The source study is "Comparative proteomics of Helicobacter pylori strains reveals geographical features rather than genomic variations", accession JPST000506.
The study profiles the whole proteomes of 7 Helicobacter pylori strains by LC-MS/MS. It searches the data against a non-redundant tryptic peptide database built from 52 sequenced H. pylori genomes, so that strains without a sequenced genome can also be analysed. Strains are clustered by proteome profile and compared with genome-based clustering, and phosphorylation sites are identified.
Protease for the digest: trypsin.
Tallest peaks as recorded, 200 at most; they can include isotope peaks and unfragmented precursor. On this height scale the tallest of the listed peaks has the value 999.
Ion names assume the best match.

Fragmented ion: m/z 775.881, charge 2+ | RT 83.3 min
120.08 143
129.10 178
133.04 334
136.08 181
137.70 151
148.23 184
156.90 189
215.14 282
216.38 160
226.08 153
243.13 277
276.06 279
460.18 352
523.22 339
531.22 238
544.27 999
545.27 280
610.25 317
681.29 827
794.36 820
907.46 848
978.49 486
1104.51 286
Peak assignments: 907.46 (y8); 681.29 (y6); 794.36 (y7); 978.49 (y9); 460.18 (b4); 523.22 (y4); 133.04 (Imm-C(cam)); 610.25 (y5); 276.06 (int. C(cam)D); 129.10 (y1-18)
Suggested sequence: LAC(cam)DLALLASSC(cam)EK [99%]
Modified residues: carbamidomethylation on C3 and carbamidomethylation on C12; Monoisotopic mass: 1549.7480 Da; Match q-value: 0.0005; Protein's organism: Helicobacter pylori